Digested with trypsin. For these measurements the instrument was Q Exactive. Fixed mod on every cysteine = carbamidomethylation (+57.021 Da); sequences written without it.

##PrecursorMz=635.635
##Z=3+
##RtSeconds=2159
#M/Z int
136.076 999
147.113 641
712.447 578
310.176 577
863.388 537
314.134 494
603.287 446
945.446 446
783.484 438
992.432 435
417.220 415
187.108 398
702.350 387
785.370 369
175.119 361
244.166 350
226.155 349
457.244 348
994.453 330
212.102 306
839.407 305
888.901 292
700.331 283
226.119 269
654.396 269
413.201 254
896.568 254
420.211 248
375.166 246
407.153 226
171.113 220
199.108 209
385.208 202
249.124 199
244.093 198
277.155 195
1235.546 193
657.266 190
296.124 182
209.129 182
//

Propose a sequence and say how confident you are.
* KPTDVEDKEYNEFYK (secure, 99%)

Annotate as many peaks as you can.
y1 (147.113), y2 (310.176), y3 (457.244), y5 (700.331), y6 (863.388), y7 (992.432), y9 (1235.546), y14 2+ (888.901), b2 (226.155), b7 (785.370), b10 2+ (603.287), b2-NH3 (209.129), internal-PT-CO (171.113), internal-PT (199.108), internal-NE (244.093), internal-PTD-H2O (296.124), internal-PTD (314.134), internal-EYN (407.153), internal-PTDV (413.201), imm Y (136.076)

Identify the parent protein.
Histidine kinase/HSP90-like ATPase domain-containing protein (DPMN_005153, A0A9D4MS56), residues 348 to 362.

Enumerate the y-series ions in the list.
y1, y2, y3, y5, y6, y7, y9 and y14.

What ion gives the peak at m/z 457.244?
m/z 457.244 represents y3, namely the last 3 residues (FYK), charge 1+.